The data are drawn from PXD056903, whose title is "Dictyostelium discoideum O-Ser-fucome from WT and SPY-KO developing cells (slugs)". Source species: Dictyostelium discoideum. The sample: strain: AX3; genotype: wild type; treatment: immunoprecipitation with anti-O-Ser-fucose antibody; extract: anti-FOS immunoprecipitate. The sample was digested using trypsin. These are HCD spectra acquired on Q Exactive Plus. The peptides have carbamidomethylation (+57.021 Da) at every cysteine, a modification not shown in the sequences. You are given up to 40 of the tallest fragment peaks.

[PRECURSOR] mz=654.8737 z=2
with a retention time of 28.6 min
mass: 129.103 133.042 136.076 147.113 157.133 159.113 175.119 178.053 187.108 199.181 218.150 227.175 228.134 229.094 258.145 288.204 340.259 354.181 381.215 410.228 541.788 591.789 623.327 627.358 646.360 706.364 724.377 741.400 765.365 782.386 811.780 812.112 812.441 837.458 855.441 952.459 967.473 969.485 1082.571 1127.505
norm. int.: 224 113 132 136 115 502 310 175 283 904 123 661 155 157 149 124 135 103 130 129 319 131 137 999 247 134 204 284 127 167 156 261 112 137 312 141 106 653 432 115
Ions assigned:
y1	175.119
y2	288.204
y6	627.358
y7	741.400
y8	855.441
y9	969.485
y10	1082.571
y10^2	541.788
b2	227.175
b3	340.259
y7-NH3	724.377
y9-NH3	952.459
a2	199.181
precursor-NH3^2	646.360
internal IN	228.134
internal NN	229.094
Putative IDs:
* LIINNNPNGALR - secure, 99%
Modified residues: none | Chemical formula: C56H97N19O17 | Explained intensity: 61% | Bonds covered: 7 of 11 | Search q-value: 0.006 | Protein: Transportin (tnpo, Q55CQ7) | Residues: 855-866 | Taxon: Dictyostelium discoideum | Measured neutral mass: 1307.733 Da | Cleavage: one end was not made by the enzyme